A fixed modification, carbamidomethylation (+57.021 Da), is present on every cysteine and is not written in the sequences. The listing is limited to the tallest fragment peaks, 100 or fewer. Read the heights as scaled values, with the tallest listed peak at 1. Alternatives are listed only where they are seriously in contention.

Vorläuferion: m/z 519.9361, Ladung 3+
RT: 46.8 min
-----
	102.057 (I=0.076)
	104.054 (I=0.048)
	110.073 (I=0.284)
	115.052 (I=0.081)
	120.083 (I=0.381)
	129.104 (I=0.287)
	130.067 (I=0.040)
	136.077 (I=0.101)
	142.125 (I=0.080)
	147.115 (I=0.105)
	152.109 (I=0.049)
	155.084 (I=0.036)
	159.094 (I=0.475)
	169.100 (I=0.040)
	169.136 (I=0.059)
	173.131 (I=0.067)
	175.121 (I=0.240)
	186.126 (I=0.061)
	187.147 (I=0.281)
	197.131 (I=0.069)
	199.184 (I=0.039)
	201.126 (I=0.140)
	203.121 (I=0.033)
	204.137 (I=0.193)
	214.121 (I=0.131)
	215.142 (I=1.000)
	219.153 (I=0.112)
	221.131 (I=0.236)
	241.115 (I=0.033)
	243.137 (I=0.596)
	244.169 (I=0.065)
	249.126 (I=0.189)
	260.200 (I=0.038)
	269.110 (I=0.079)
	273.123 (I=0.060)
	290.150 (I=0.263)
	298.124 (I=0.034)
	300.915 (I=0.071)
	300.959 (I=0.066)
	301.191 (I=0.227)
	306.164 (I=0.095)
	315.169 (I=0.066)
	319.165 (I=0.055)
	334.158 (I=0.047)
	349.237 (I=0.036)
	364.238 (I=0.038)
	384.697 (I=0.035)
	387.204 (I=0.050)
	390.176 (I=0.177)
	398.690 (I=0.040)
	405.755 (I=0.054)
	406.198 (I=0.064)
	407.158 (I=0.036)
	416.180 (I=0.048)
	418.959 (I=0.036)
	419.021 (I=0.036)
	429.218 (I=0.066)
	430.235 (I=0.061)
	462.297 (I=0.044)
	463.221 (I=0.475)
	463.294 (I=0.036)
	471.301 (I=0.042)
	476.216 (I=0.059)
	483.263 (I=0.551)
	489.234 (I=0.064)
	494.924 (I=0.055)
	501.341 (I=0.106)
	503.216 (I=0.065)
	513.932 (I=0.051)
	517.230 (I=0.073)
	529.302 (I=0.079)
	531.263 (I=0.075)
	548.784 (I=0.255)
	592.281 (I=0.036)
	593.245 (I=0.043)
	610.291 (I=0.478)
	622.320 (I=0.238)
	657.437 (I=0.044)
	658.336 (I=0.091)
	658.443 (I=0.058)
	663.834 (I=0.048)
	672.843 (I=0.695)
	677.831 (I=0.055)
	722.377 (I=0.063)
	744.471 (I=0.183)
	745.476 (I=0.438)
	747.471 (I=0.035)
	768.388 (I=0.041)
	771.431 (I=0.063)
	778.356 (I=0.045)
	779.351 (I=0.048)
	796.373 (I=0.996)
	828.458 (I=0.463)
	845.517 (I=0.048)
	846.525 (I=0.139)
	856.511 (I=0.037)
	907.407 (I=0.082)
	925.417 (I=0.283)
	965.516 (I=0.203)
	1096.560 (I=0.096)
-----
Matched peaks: 147.115 y_1; 244.169 y_2; 301.191 y_3; 430.235 y_4; 529.302 y_5; 771.431 y_7; 828.458 y_8; 965.516 y_9; 483.263 y_9^2; 1096.560 y_10; 548.784 y_10^2; 622.320 y_11^2; 672.843 y_12^2; 722.377 y_13^2; 115.052 b_2; 214.121 b_3; 315.169 b_4; 129.104 y_1-18; 663.834 y_12-18^2; 186.126 a_3; 513.932 prec-18^3; 416.180 int. FMH; 517.230 int. TFMH; 102.057 E immonium; 104.054 M immonium; 110.073 H immonium; 120.083 F immonium
Sequence: GGVTFMHGLEVEGPK
Conf.: 0.99
Modifications: none
Formula: C69H108N18O21S
Precursor mass error: +13.3 ppm
Bonds covered: 12 of 14
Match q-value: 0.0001
Neutral mass: 1556.786 Da
Order not shown by the fragments: L9-E10

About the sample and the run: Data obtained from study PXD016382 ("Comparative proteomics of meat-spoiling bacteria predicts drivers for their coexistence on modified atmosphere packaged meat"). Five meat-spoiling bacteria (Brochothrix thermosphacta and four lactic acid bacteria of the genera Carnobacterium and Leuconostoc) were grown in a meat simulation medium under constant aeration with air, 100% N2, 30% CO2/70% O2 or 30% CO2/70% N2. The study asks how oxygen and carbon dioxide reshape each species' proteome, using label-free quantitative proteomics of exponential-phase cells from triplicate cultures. Recorded for this sample: material: bacterial cells; medium: meat simulation medium; time: exponential growth phase. Cleaved with trypsin. MS/MS on Q Exactive HF-X, fragmentation by HCD.